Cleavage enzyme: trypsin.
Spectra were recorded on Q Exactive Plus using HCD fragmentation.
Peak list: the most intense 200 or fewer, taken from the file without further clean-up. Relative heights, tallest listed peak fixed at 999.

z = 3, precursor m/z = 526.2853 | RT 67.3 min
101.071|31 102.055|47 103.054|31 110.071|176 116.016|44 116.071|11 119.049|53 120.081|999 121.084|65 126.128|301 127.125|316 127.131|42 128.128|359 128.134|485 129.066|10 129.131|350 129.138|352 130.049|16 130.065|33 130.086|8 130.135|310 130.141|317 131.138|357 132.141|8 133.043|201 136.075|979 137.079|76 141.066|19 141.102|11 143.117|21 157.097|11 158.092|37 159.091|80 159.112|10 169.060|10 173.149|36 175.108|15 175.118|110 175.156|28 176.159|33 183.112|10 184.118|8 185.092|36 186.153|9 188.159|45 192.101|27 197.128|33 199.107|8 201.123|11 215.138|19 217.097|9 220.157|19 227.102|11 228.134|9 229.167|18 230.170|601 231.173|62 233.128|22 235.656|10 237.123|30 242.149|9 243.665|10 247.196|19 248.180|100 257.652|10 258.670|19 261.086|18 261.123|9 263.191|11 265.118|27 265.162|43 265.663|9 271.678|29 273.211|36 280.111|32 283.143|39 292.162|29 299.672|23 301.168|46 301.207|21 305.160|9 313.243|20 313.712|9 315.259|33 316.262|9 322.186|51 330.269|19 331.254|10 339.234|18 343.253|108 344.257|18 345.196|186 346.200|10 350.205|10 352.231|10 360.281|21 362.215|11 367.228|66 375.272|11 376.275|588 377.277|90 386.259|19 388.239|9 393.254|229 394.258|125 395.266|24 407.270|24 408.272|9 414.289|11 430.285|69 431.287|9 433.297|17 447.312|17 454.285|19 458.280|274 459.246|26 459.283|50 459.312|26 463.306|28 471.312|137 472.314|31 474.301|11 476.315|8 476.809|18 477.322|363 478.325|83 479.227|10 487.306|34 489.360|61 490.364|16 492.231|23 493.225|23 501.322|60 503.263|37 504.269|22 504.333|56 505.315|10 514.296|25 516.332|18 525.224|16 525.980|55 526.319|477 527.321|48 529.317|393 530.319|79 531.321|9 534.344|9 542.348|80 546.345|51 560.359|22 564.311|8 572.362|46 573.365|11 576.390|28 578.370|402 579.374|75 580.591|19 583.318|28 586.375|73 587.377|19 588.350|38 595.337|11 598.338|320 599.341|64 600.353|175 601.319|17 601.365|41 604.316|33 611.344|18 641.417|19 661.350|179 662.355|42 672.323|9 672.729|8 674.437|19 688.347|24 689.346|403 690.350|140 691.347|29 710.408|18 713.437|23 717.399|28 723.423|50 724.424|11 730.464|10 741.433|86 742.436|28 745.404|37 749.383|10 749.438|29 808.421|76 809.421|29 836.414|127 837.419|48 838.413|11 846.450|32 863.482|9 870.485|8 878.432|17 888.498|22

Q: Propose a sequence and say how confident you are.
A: (tmt)-DLAC(cam)FYTTK(tmt) (confidence 0.99)

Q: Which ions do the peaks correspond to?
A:
376.28	y1
477.32	y2
578.37	y3
741.43	y4
888.50	y5
345.20	b1
458.28	b2
529.32	b3
689.35	b4
836.41	b5
459.31	y2-H2O
560.36	y3-H2O
723.42	y4-H2O
362.22	y4-H2O 2+
870.49	y5-H2O
430.29	a2
501.32	a3
661.35	a4
808.42	a5
237.12	internal YT-CO
265.12	internal YT
120.08	imm F
133.04	imm C(cam)
136.08	imm Y
230.17	cleaved tag
126.13	reporter
127.13	reporter
127.13	reporter
128.13	reporter
128.13	reporter
129.13	reporter
129.14	reporter
130.14	reporter
130.14	reporter
131.14	reporter
121.08	imm F M+1
132.14	reporter M+1
137.08	imm Y M+1
231.17	cleaved tag M+1
346.20	b1 M+1
377.28	y1 M+1
431.29	a2 M+1
459.28	b2 M+1
478.33	y2 M+1
530.32	b3 M+1
531.32	b3 M+2
579.37	y3 M+1
662.36	a4 M+1
690.35	b4 M+1
691.35	b4 M+2
724.42	y4-H2O M+1
742.44	y4 M+1
809.42	a5 M+1
837.42	b5 M+1

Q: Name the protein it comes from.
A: DnaJ heat shock protein family (Hsp40) member C13 (Dnajc13, D4AFX7), residues 9 to 17.

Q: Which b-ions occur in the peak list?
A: b1, b2, b3, b4 and b5.

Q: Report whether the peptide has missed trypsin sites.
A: None were missed.